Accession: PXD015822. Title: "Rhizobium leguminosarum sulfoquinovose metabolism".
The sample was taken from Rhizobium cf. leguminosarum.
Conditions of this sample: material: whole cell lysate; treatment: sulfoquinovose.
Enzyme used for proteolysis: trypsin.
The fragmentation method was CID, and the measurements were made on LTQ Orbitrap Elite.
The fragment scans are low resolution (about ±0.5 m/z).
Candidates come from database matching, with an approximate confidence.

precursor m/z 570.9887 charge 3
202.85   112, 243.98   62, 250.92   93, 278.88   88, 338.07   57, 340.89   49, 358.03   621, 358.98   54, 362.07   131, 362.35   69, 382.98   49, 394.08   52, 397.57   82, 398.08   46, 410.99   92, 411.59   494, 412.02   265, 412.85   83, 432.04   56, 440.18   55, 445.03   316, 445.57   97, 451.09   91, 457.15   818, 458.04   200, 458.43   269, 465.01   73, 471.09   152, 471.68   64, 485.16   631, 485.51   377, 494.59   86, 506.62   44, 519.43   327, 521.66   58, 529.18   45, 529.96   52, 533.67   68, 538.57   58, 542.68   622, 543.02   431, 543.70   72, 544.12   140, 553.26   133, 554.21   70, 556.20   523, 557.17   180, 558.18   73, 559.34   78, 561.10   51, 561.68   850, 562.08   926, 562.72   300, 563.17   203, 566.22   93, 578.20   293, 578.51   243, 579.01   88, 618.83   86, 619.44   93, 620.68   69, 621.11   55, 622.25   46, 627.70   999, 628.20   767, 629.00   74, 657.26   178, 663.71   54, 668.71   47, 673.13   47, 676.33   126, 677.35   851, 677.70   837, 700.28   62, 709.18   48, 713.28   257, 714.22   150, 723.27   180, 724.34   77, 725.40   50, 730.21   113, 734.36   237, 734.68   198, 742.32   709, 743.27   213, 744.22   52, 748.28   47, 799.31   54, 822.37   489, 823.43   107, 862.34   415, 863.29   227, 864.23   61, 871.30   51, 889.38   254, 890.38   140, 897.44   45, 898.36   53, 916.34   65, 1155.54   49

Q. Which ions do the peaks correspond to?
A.
| m/z | ion |
|---|---|
| 243.98 | y2 +PK |
| 358.03 | y3 +N |
| 457.15 | y4 +V |
| 556.20 | y5 +V |
| 742.32 | y7 +DA |
| 889.38 | y8 +F |
| 445.03 | y8^2+ |
| 494.59 | y9^2+ +V |
| 559.34 | y10^2+ +E |
| 799.31 | y15^2+ |
| 723.27 | b7 |
| 362.07 | b7^2+ |
| 822.37 | b8 +V |
| 411.59 | b8^2+ |
| 485.16 | b9^2+ +F |
| 542.68 | b10^2+ +D |
| 1155.54 | b11 +A |
| 578.20 | b11^2+ |
| 627.70 | b12^2+ +V |
| 677.35 | b13^2+ +V |
| 734.36 | b14^2+ +N |
| 440.18 | y4-NH3 |
| 618.83 | b12-H2O^2+ |
| 358.98 | y3 isotope |
| 458.04 | y4 isotope |
| 557.17 | y5 isotope |
| 743.27 | y7 isotope |
| 823.43 | b8 isotope |
| 890.38 | y8 isotope |

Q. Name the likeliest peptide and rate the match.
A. IGRPVAEVFDAVVNPK [0.99]